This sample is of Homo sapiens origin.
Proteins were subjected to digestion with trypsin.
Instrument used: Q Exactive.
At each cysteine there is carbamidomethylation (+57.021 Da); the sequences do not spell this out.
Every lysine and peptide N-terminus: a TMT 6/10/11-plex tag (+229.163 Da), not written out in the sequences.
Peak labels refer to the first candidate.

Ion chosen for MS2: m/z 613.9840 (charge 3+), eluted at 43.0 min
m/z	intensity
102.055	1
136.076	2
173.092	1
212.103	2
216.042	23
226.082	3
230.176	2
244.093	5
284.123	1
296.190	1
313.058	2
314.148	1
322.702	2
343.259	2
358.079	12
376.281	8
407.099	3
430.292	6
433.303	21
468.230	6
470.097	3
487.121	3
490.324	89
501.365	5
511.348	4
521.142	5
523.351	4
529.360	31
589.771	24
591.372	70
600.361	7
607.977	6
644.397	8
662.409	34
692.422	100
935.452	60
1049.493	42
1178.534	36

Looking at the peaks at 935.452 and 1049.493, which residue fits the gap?
For a gap of 114.041, the match is asparagine (N), with residue mass 114.043.

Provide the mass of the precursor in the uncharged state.
First m/z − 1.00728, then × 3: 1838.930 Da.

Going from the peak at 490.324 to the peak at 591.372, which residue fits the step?
The observed gap, 101.048, agrees with the residue mass of threonine (T), 101.048.

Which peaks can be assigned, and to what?
ion	m/z
y1	376.281
y2	433.303
y3	490.324
y4	591.372
y4^2+	296.190
y5	662.409
b1	343.259
b2	430.292
b3	529.360
b4	692.422
b5	935.452
b6	1049.493
b7	1178.534
y5-H2O	644.397
y5-H2O^2+	322.702
b3-H2O	511.348
a3	501.365
precursor-H2O^3+	607.977
int. AT	173.092
int. NE	244.093
Imm-E	102.055
Imm-Y	136.076
Imm-Y(ph)	216.042

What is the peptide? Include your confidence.
ISVYY[Phospho]NEATGGK
Confidence: near certain, 98%
Other contenders: n/a

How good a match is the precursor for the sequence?
Referenced to the computed m/z of 613.9813, the error is +4.4 ppm.